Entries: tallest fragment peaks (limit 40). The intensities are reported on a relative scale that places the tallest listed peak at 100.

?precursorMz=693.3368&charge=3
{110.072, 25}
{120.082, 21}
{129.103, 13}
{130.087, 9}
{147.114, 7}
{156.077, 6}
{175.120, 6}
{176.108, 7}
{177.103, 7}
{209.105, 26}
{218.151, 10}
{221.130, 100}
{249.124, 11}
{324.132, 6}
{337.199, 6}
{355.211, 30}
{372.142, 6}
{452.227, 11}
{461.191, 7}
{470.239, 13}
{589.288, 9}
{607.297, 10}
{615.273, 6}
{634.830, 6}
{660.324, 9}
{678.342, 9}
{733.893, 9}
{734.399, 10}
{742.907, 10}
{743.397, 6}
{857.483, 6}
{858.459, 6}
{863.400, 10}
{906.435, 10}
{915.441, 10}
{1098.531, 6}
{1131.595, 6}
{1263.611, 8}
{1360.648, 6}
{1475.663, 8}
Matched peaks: 110.072 = immonium H, 120.082 = immonium F, 129.103 = y1-H2O, 130.087 = y1-NH3, 147.114 = y1, 209.105 = internal HA, 218.151 = y2, 221.130 = a2, 249.124 = b2, 324.132 = internal AHN(+0.98), 337.199 = y3-H2O, 355.211 = y3, 452.227 = y4-H2O, 461.191 = internal HAHN(+0.98), 470.239 = y4, 607.297 = y5, 678.342 = y6, 742.907 = y13++, 863.400 = b7, 906.435 = y16-H2O++, 915.441 = y16++, 1263.611 = b11
Assignment: TFDDDIRVPFGHAHN(+0.98)HAK, 99%
Chemical formula: C92H132N28O28 | Calculated mass: 2076.9766 Da | Precursor error: +5.8 ppm | Protein match: Armadillo repeat-containing protein 6 (ARMC6, Q6NXE6) | Taxon: Homo sapiens

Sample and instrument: Origin (species): Homo sapiens. Ions fragmented via HCD.